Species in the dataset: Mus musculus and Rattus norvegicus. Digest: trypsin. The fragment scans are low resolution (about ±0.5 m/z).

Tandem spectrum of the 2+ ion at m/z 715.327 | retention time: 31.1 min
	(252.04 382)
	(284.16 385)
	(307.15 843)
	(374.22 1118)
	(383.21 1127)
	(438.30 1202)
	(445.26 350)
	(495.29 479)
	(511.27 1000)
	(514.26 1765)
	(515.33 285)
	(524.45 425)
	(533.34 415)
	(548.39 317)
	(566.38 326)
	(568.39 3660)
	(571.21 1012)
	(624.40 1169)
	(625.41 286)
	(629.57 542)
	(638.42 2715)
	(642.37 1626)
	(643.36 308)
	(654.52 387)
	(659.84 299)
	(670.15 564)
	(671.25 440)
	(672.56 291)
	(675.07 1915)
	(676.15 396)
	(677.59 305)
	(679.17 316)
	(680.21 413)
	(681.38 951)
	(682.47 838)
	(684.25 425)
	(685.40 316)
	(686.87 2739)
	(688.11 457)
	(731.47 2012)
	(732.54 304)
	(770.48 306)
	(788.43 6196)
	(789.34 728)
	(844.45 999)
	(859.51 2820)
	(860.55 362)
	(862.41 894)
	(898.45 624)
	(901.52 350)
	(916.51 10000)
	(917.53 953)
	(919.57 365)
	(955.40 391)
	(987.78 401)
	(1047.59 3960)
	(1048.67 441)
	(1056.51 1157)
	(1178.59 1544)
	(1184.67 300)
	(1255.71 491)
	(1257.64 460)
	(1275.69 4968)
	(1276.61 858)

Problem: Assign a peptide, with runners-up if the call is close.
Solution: GPPMMGAGYGHGAAR
Certainty: 99%

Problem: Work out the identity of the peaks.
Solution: {"y4": 374.22, "y5 +H": 511.27, "y6 +G": 568.39, "y7 +Y": 731.47, "y8 +G": 788.43, "y9 +A": 859.51, "y10 +G": 916.51, "y11 +M": 1047.59, "y11^2": 524.45, "y12 +M": 1178.59, "y13 +P": 1275.69, "y13^2": 638.42, "y14^2 +P": 686.87, "b4": 383.21, "b5 +M": 514.26, "b6 +G": 571.21, "b7 +A": 642.37, "b9 +GY": 862.41, "b10 +G": 919.57, "b11 +H": 1056.51, "b13 +GA": 1184.67, "b14 +A": 1255.71, "y8-18": 770.48, "y10-18": 898.45, "y13-18": 1257.64, "b7-18": 624.40, "b8-18": 681.38, "b9-18": 844.45, "b10-18": 901.52, "b5+i": 515.33, "b7-18+i": 625.41, "b7+i": 643.36, "y7+i": 732.54, "y8+i": 789.34, "y9+i": 860.55, "y10+i": 917.53, "y11+i": 1048.67, "y13+i": 1276.61}

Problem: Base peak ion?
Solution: m/z 916.51, ion y10, the last 10 residues (GAGYGHGAAR), charge 1+.

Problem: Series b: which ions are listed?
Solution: b4, b5, b6, b7, b9, b10, b11, b13 and b14.

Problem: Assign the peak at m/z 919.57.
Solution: m/z 919.57 corresponds to b10, i.e. the first 10 residues (GPPMMGAGYG), charge 1+.